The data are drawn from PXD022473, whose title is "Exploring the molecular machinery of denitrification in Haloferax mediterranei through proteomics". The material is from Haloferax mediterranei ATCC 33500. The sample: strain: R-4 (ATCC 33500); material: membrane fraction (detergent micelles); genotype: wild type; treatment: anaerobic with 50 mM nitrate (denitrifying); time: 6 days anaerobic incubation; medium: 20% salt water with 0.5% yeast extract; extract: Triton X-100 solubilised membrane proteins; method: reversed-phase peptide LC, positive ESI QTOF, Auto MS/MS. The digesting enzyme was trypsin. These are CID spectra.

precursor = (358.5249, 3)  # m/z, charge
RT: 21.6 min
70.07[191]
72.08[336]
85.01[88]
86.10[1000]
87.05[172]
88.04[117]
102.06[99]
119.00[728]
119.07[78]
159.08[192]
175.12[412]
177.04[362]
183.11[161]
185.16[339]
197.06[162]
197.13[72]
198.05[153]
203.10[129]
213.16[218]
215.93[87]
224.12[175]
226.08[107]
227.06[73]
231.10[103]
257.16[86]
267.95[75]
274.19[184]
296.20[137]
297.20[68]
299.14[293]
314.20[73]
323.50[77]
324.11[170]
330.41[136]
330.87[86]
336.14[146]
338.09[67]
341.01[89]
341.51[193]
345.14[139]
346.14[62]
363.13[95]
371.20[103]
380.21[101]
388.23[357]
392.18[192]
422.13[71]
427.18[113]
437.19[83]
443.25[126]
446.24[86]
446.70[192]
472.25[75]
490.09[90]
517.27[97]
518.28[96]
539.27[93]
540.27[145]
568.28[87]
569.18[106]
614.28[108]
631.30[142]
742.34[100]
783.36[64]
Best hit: LVTENENVR
Conf.: 99%
Alternatives: none in contention
Modifications: none | Monoisotopic mass: 1072.5513 Da | Error: +1.5 ppm | Share of listed intensity explained: 43% | Cleavages seen: 7 of 8 | Protein match: HEAT repeat domain-containing protein (HFX_1018, I3R3C6) | Organism: Haloferax mediterranei
Marked peaks: imm. V 72.08, imm. L/I 86.10, imm. N 87.05, y1 175.12, a2 185.16, b2 213.16, y2-NH3 257.16, y2 274.19, b3-H2O 296.20, b3 314.20, internal TEN 345.14, y3-NH3 371.20, y3 388.23, b4 443.25, y4 517.27, b5-H2O 539.27, b5-NH3 540.27, y5-NH3 614.28, y5 631.30, y6-H2O 742.34, b7-NH3 783.36